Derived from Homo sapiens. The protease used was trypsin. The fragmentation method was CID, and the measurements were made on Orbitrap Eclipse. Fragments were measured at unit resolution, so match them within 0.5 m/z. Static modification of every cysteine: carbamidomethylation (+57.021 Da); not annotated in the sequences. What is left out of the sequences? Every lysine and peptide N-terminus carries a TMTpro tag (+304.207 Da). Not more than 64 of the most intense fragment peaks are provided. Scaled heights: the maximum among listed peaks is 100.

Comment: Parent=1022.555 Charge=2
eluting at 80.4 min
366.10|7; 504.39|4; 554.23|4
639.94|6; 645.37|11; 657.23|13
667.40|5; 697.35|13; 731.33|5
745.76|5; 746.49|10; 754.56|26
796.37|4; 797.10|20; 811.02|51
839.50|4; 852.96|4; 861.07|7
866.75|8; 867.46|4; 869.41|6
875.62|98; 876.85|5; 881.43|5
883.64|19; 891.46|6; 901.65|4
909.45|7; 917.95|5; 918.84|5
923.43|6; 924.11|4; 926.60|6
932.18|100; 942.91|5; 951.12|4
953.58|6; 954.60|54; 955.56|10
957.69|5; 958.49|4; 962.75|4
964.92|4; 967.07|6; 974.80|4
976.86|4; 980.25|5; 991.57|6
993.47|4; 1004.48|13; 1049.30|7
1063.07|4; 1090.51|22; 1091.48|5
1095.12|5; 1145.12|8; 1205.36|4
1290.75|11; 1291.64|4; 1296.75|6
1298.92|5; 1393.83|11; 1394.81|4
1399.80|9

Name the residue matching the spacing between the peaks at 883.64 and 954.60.
Peak-to-peak difference 70.96; matches alanine (A), residue mass 71.04.

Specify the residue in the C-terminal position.
Y (tyrosine).

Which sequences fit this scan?
NIITHAPNLDNIELY - high, 99%

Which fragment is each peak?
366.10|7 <unknown>; 504.39|4 <a2>; 554.23|4 <unknown>
639.94|6 <unknown>; 645.37|11 <b3>; 657.23|13 <unknown>
667.40|5 <unknown>; 697.35|13 <b10^2>; 731.33|5 <unknown>
745.76|5 <unknown>; 746.49|10 <b4>; 754.56|26 <b11^2>
796.37|4 <unknown>; 797.10|20 <unknown>; 811.02|51 <b12^2>
839.50|4 <unknown>; 852.96|4 <unknown>; 861.07|7 <unknown>
866.75|8 <b5-NH3 or b13-H2O^2>; 867.46|4 <unknown>; 869.41|6 <unknown>
875.62|98 <b13^2>; 876.85|5 <unknown>; 881.43|5 <unknown>
883.64|19 <b5>; 891.46|6 <unknown>; 901.65|4 <unknown>
909.45|7 <unknown>; 917.95|5 <unknown>; 918.84|5 <unknown>
923.43|6 <unknown>; 924.11|4 <unknown>; 926.60|6 <a6>
932.18|100 <b14^2>; 942.91|5 <unknown>; 951.12|4 <unknown>
953.58|6 <unknown>; 954.60|54 <b6>; 955.56|10 <b6 13C>
957.69|5 <unknown>; 958.49|4 <unknown>; 962.75|4 <unknown>
964.92|4 <unknown>; 967.07|6 <unknown>; 974.80|4 <unknown>
976.86|4 <unknown>; 980.25|5 <unknown>; 991.57|6 <unknown>
993.47|4 <y8>; 1004.48|13 <unknown>; 1049.30|7 <unknown>
1063.07|4 <unknown>; 1090.51|22 <y9>; 1091.48|5 <y9 13C>
1095.12|5 <unknown>; 1145.12|8 <unknown>; 1205.36|4 <unknown>
1290.75|11 <unknown>; 1291.64|4 <unknown>; 1296.75|6 <unknown>
1298.92|5 <unknown>; 1393.83|11 <b10>; 1394.81|4 <b10 13C>
1399.80|9 <y12>

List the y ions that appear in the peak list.
y8, y9 and y12.

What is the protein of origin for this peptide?
Protein NDRG2 (NDRG2, Q9UN36), residues 219 to 233.

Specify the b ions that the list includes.
b3, b4, b5, b6, b10, b11, b12, b13 and b14.